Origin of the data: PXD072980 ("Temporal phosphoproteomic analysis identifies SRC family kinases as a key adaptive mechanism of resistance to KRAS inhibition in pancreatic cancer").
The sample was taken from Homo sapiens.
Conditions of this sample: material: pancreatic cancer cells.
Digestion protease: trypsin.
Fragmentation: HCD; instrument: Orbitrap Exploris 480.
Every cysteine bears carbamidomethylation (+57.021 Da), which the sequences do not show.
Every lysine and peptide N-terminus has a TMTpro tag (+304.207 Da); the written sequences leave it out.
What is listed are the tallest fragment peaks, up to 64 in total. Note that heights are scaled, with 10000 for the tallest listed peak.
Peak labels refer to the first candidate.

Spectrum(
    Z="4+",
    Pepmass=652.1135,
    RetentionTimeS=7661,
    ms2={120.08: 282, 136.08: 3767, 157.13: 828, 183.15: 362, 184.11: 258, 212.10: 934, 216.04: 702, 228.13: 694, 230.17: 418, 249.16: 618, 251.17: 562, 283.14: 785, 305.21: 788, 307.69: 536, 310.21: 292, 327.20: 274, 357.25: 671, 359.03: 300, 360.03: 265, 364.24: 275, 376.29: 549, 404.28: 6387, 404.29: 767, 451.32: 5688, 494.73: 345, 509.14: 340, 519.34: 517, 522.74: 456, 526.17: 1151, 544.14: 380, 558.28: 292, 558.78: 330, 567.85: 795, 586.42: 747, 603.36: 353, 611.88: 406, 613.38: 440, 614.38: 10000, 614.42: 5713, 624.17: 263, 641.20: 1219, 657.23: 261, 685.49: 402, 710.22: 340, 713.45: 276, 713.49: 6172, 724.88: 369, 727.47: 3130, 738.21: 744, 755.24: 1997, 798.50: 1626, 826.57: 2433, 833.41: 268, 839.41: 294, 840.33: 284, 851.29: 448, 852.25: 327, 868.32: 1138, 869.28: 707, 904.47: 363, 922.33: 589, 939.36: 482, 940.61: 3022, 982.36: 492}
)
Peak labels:
136.08 Imm-Y
184.11 int NP-CO
212.10 int NP
216.04 Imm-Y(ph)
228.13 int IN
283.14 int PNA
305.21 cleaved tag
307.69 y_2(2+)
310.21 int PIV
327.20 int VIN
364.24 y_3(2+)
376.29 a_1
404.28 b_1
451.32 y_1
526.17 int PNAY[Phospho]
544.14 int NAY[Phospho]D
586.42 a_3
614.38 y_2
614.42 b_3
641.20 int PNAY[Phospho]D
685.49 a_4
713.49 b_4
727.47 y_3
755.24 int PNAY[Phospho]DN
798.50 y_4
826.57 b_5
833.41 y_11(2+)
940.61 b_6
Match: VPIVINPNAY[Phospho]DNLAIYK
Confidence in the match: secure
Modifications: phosphorylation on Y10 | Error: +1.4 ppm | Intensity explained: 78% | Backbone bonds with an ion: 9 of 16 | Observed mass: 2604.425 Da | Residues the ladder does not order: P2-I3, P7-L13